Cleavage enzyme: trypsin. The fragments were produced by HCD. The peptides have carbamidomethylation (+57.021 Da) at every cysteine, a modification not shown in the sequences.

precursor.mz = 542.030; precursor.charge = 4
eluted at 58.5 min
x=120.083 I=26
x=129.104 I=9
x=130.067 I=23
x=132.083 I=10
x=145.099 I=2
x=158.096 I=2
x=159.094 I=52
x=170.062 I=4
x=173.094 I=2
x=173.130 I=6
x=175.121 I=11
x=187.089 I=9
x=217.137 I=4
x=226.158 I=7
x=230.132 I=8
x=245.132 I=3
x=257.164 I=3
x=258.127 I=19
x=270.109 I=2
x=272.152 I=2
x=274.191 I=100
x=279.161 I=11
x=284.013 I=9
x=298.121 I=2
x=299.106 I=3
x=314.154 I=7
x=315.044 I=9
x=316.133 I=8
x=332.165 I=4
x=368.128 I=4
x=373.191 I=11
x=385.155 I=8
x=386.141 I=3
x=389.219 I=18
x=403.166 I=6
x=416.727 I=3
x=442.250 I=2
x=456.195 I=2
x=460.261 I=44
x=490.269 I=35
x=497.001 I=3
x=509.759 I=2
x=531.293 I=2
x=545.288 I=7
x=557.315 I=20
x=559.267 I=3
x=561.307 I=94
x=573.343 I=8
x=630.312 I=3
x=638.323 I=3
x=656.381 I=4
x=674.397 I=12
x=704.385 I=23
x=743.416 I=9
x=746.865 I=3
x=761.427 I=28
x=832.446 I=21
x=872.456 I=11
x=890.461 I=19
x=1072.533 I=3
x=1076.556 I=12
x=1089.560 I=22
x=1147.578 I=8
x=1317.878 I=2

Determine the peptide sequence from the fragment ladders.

With a charge of 4+, the precursor at m/z 542.030 amounts to 2164.091 Da as a neutral molecule.

y ladder, starting at 19.018 for water plus a proton, read from the C-terminus:
y1 175.121: +156.103 = R
y2 274.191: +99.070 = V
y3 389.219: +115.028 = D
y4 490.269: +101.050 = T
y5 561.307: +71.038 = A
y6 674.397: +113.090 = L/I
y7 761.427: +87.030 = S
y8 890.461: +129.034 = E
y9 1076.556: +186.095 = W
y10 1147.578: +71.022 = A
Whole peptide (MH+) minus the last y ion: 1017.52 = an open gap

b ladder (N-terminus first), start = proton (1.007):
b2 226.158: +225.151 = a gap that may be K + P (this step gives no order)
b4 460.261: +234.103 = a gap that may be A + Y, or F + S, or H + P (this step gives no order)
b5 557.315: +97.054 = P
b6 704.385: +147.070 = F
b7 832.446: +128.061 = Q
b9 1089.560: +257.114 = a gap that may be A + W, or E + Q (this step gives no order)

Given the precursor mass, the b ion at 832.446 and the y ion at 1147.578 break bonds that are 186.08 apart: W

Result: [225.151][234.103]PFQWAWESLATDVR, incomplete where a mass is shown. Any L could be I.

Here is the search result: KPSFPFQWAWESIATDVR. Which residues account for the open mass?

The gap of 225.151 is KP, calculated 225.148.
The gap of 234.103 is SF, calculated 234.100.
Whole peptide: calculated 2164.074 Da, measured 2164.091.

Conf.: 0.99
Fragment annotation: 120.08 [imm F] | 145.10 [internal AT-CO] | 158.10 [y1-NH3] | 159.09 [imm W] | 173.09 [internal AT] | 175.12 [y1] | 217.14 [internal FP-CO] | 226.16 [b2] | 230.13 [internal WA-CO] | 245.13 [internal FP] | 257.16 [y2-NH3] | 258.13 [internal WA] | 272.15 [y5-H2O++] | 274.19 [y2] | 279.16 [b5++] | 298.12 [internal WE-H2O] | 314.15 [internal PSF-H2O] | 316.13 [internal WE] | 332.17 [internal PSF] | 373.19 [internal PFQ] | 385.16 [internal WES-H2O] | 389.22 [y3] | 403.17 [internal WES] | 416.73 [b7++] | 442.25 [b4-H2O] | 460.26 [b4] | 490.27 [y4] | 545.29 [b9++] | 557.32 [b5] | 561.31 [y5] | 630.31 [internal PFQWA] | 638.32 [b10++] | 656.38 [y6-H2O] | 674.40 [y6] | 704.39 [b6] | 743.42 [y7-H2O] | 761.43 [y7] | 832.45 [b7] | 872.46 [y8-H2O] | 890.46 [y8] | 1072.53 [b9-NH3] | 1076.56 [y9] | 1089.56 [b9] | 1147.58 [y10]